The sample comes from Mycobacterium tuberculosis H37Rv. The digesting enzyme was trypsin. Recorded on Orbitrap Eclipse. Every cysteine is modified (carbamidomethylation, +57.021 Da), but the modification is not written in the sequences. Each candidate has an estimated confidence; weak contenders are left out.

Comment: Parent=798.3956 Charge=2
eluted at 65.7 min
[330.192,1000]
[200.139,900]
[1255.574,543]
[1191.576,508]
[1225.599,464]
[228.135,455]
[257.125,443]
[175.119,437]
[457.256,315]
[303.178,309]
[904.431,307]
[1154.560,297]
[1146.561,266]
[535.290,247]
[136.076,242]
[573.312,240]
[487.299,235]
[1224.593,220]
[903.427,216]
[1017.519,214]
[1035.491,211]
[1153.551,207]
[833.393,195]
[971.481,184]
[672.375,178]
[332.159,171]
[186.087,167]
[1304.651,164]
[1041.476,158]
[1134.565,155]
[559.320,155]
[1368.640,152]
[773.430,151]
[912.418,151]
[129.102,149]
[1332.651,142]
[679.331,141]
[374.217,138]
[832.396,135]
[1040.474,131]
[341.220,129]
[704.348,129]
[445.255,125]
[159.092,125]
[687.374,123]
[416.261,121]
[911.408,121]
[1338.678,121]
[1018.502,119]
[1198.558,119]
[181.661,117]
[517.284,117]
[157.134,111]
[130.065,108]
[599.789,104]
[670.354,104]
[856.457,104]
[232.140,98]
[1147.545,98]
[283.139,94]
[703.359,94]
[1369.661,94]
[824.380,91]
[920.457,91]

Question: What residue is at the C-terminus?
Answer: Arginine [R].

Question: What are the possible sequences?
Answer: NIIGYDM(+15.99)TVQAAQR (99%)

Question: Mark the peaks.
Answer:
* 136.076 = imm. Y
* 175.119 = y1
* 200.139 = a2
* 228.135 = b2
* 303.178 = y2
* 341.220 = b3
* 374.217 = y3
* 445.255 = y4
* 573.312 = y5
* 599.789 = y10++
* 672.375 = y6
* 773.430 = y7
* 903.427 = y8-NH3
* 920.457 = y8
* 1035.491 = y9
* 1134.565 = y10-CH4SO
* 1191.576 = y11-CH4SO
* 1198.558 = y10
* 1255.574 = y11

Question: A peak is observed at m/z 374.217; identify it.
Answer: m/z 374.217 is due to y3, that is, the last 3 residues (AQR), charge 1+.

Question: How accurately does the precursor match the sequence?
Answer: The error is -0.4 ppm, given a calculated m/z of 798.3959.

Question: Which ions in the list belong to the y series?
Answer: y1, y2, y3, y4, y5, y6, y7, y8, y9, y10 and y11.

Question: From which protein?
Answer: propanoyl-CoA C-acyltransferase (ltp1, O33332), residues 267 to 280.